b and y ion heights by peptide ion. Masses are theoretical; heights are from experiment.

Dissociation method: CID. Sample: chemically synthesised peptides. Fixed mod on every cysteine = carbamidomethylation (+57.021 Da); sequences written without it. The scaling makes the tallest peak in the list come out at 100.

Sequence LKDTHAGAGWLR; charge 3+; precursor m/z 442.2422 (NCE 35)
175.119 3 y1
179.110 1 b3++
229.634 1 b4++
237.645 1 y3++
242.186 12 b2
288.203 4 y2
298.164 13 b5++
301.674 3 y5++
330.185 1 y6++
333.682 18 b6++
357.213 18 b3
362.193 5 b7++
365.703 8 y7++
397.711 15 b8++
426.222 5 b9++
434.233 20 y8++
458.261 25 b4
474.282 5 y3
484.757 57 y9++
519.262 3 b10++
531.304 25 y4
542.270 100 y10++
575.804 3 b11++
595.320 14 b5
602.341 12 y5
659.362 43 y6
666.357 1 b6
723.378 1 b7
730.399 25 y7
794.416 1 b8
851.437 1 b9
867.458 1 y8
968.506 1 y9
1037.516 1 b10
1083.533 1 y10

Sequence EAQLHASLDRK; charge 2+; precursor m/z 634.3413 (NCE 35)
201.087 1 b2
290.148 1 b5++
303.214 31 y2
329.146 13 b3
345.201 1 y6++
369.182 1 b7++
413.730 15 y7++
418.241 6 y3
442.230 5 b4
470.272 7 y8++
483.238 1 b9++
531.325 8 y4
534.301 18 y9++
561.289 100 b10++
579.289 25 b5
618.357 42 y5
650.326 18 b6
689.394 53 y6
737.358 6 b7
826.453 63 y7
850.442 4 b8
939.537 19 y8
965.469 35 b9
1067.596 2 y9
1121.570 4 b10
1138.633 1 y10

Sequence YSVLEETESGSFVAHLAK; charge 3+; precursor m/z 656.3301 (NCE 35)
218.150 1 y2
234.650 1 y4++
251.103 6 b2
270.169 1 y5++
331.234 1 y3
350.171 5 b3
393.237 1 y7++
436.753 1 y8++
463.255 3 b4
465.264 1 y9++
468.293 2 y4
508.780 3 y10++
539.330 6 y5
573.301 12 y11++
592.298 3 b5
623.825 15 y12++
638.398 16 y6
688.346 21 y13++
721.340 2 b6
752.868 56 y14++
785.467 1 y7
809.410 95 y15++
818.878 1 b15++
858.944 100 y16++
872.499 1 y8
875.420 2 b16++
902.460 29 y17++
910.939 4 b17++
929.520 2 y9
951.431 2 b8
1016.552 1 y10
1038.463 1 b9
1095.484 1 b10
1145.595 1 y11
1182.516 1 b11
1246.643 1 y12
1375.685 1 y13

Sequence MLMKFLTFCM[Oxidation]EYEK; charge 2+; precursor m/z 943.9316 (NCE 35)
276.155 1 y2
376.172 12 b3
433.237 3 b7++
439.219 11 y3
504.267 14 b4
511.702 1 y7++
562.225 2 y8++
568.261 9 y4
651.336 36 b5
660.305 2 b10++
692.302 1 y10++
715.297 14 y5
724.826 22 b11++
756.349 40 y11++
764.420 49 b6
806.358 3 b12++
821.869 43 y12++
865.467 32 b7
870.879 18 b13++
875.327 41 y6
878.411 18 y13++
1012.536 24 b8
1022.396 44 y7
1123.443 100 y8
1172.567 26 b9
1236.527 81 y9
1319.602 28 b10
1383.596 86 y10
1448.645 12 b11
1511.691 9 y11
1611.708 6 b12
1642.731 2 y12
1740.750 10 b13
1755.815 1 y13

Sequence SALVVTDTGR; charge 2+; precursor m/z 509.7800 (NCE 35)
159.076 2 b2
175.119 1 y1
232.140 4 y2
272.160 31 b3
275.135 1 y5++
324.669 1 y6++
333.188 6 y3
371.229 55 b4
374.203 1 y7++
430.745 27 y8++
448.215 21 y4
466.264 1 y9++
470.297 39 b5
549.263 57 y5
571.345 15 b6
648.331 100 y6
686.372 8 b7
747.400 33 y7
787.420 3 b8
844.441 2 b9
860.484 9 y8
931.521 1 y9

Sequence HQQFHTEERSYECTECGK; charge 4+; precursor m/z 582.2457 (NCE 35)
204.134 3 y2
247.107 1 y4++
260.458 1 b6+++
266.125 7 b2
271.130 1 b4++
297.631 1 y5++
339.659 13 b5++
346.486 2 b8+++
364.165 24 y3
377.647 6 y6++
390.183 10 b6++
394.183 5 b3
398.520 3 b9+++
427.530 3 b10+++
430.513 2 y10+++
442.168 3 y7++
454.704 4 b7++
473.527 2 y11+++
481.885 7 b11+++
493.208 7 y4
516.542 5 y12+++
519.225 22 b8++
524.899 24 b12+++
541.252 20 b4
550.224 18 y13+++
567.216 22 y9++
578.243 1 b13+++
594.255 10 y5
595.910 9 y14+++
597.276 5 b9++
644.933 14 y15+++
645.266 14 y10++
654.939 12 b15+++
678.311 14 b5
708.283 8 b16+++
709.787 36 y11++
722.324 6 b11++
727.290 18 b17+++
730.306 36 y17+++
754.286 17 y6
774.309 37 y12++
779.358 8 b6
786.845 8 b12++
824.833 100 y13++
866.860 4 b13++
883.328 3 y7
893.362 10 y14++
908.401 7 b7
917.384 4 b14++
966.896 3 y15++
981.905 11 b15++
1037.443 1 b8
1046.392 2 y8
1061.921 1 b16++
1133.424 2 y9
1280.577 1 b10
1418.568 1 y11
1443.640 1 b11

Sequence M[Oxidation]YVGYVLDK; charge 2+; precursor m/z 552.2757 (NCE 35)
237.650 1 y4++
262.140 5 y2
311.106 26 b2
319.181 1 y5++
375.224 9 y3
397.226 1 y7++
410.174 53 b3
467.196 2 b4
474.292 12 y4
478.758 1 y8++
630.259 5 b5
637.356 9 y5
694.377 100 y6
729.328 5 b6
793.445 66 y7
842.412 4 b7
956.509 5 y8
957.439 6 b8